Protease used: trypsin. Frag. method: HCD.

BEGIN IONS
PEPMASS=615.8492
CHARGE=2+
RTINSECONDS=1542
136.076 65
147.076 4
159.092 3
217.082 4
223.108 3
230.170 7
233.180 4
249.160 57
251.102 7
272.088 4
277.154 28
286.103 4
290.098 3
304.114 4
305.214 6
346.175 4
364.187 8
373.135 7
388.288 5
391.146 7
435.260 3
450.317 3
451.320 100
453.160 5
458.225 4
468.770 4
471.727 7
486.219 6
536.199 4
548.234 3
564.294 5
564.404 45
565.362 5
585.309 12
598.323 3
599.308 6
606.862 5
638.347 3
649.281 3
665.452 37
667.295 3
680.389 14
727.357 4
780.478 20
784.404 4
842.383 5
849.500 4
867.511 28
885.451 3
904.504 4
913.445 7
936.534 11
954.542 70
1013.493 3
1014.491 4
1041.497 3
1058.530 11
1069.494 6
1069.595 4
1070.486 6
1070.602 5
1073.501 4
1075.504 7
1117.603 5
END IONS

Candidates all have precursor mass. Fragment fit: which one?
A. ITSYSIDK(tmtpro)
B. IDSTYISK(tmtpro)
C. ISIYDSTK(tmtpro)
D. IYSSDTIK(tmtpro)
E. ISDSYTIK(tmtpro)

D (IYSSDTIK(tmtpro)).

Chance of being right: 0.99
Annotation:
| m/z | ion |
|---|---|
| 451.32 | y1 |
| 564.40 | y2 |
| 665.45 | y3 |
| 780.48 | y4 |
| 867.51 | y5 |
| 954.54 | y6 |
| 1117.60 | y7 |
| 277.15 | b2 |
| 364.19 | b3 |
| 667.30 | b6 |
| 849.50 | y5-H2O |
| 936.53 | y6-H2O |
| 468.77 | y6-H2O^2 |
| 346.18 | b3-H2O |
| 548.23 | b5-H2O |
| 649.28 | b6-H2O |
| 249.16 | a2 |
| 217.08 | internal-DT |
| 223.11 | internal-YS-CO |
| 251.10 | internal-YS |
| 272.09 | internal-SSD-H2O |
| 286.10 | internal-SDT-H2O |
| 290.10 | internal-SSD |
| 304.11 | internal-SDT |
| 391.15 | internal-SSDT |
| 453.16 | internal-YSSD |
| 136.08 | imm. Y |
| 305.21 | whole tag |